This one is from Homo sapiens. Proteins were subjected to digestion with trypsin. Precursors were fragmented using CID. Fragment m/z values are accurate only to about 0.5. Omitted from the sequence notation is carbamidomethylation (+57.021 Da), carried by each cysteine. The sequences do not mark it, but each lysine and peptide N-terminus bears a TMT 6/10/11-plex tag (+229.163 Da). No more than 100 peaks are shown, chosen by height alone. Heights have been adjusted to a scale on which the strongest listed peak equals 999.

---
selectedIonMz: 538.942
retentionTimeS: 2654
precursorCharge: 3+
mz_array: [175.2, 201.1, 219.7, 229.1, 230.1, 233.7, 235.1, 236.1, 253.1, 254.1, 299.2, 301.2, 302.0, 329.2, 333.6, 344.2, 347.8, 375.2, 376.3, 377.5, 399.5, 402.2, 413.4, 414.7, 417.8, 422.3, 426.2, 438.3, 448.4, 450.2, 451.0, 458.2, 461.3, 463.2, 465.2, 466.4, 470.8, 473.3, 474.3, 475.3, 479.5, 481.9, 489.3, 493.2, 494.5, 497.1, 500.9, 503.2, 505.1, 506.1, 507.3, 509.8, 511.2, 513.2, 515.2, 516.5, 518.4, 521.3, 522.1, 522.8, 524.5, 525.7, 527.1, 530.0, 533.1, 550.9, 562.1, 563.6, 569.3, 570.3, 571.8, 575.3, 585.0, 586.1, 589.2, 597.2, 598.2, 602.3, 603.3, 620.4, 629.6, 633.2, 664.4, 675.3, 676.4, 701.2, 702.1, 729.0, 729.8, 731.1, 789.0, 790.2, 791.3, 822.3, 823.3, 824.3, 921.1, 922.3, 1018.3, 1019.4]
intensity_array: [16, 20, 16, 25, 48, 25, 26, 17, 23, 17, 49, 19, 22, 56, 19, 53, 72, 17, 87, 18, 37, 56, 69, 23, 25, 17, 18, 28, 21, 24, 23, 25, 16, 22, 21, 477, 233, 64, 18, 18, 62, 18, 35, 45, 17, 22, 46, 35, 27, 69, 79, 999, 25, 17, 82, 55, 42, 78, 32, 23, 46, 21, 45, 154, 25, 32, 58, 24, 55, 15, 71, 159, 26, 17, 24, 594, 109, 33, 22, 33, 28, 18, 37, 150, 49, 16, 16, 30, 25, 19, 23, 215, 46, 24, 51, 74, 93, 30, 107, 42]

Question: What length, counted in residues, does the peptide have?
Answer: A total of 11 residues.

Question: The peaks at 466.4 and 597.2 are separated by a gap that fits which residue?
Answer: The residue mass of methionine (M) is 131.0, which matches the gap of 130.8.

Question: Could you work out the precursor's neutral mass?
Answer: M = (m/z − 1.00728) × 3 = 1613.804 Da.

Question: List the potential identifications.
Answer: VHMPMDCINIR
Probability correct: 99%
Also possible: none

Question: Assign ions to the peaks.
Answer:
- y3, 402.2
- b2, 466.4
- b6++, 470.8
- y8++, 509.8
- y4, 515.2
- a3, 569.3
- y9++, 575.3
- b3, 597.2
- b3 isotope, 598.2
- y5, 675.3
- y5 isotope, 676.4
- y6, 790.2
- y6 isotope, 791.3
- y7, 921.1
- y8, 1018.3
- y8 isotope, 1019.4

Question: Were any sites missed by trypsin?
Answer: Missed sites: 0.

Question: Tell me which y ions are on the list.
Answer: y3, y4, y5, y6, y7, y8 and y9.